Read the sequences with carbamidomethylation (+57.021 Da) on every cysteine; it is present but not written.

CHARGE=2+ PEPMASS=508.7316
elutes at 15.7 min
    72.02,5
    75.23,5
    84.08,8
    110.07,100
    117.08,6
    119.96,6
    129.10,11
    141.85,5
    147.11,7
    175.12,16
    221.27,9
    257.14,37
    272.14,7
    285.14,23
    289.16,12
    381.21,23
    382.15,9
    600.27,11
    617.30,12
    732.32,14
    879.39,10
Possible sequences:
1. HFDQAENR [firm, 99%]
Elemental formula: C42H61N15O15
Precursor mass error: +1.5 ppm
Cleavages seen: 5 of 7
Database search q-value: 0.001
Observed mass: 1015.449 Da
Residues whose order the peaks leave open: Q4-E6
Fragment assignments:
* 110.07 = imm H
* 175.12 = y1
* 257.14 = a2
* 272.14 = y2-NH3
* 285.14 = b2
* 289.16 = y2
* 382.15 = b3-H2O
* 600.27 = y5-NH3
* 617.30 = y5
* 732.32 = y6
* 879.39 = y7

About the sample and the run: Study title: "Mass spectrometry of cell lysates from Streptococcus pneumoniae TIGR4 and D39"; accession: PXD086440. Organisms in this study: Streptococcus pneumoniae TIGR4 and Streptococcus pneumoniae D39. Sample details: strain: D39; genotype: wild type; material: cell lysate; extract: size-exclusion fractions 4-5, >10 kDa, SDS-PAGE band. Protein digestion was performed with trypsin. Measurements were performed with Q Exactive HF as the instrument.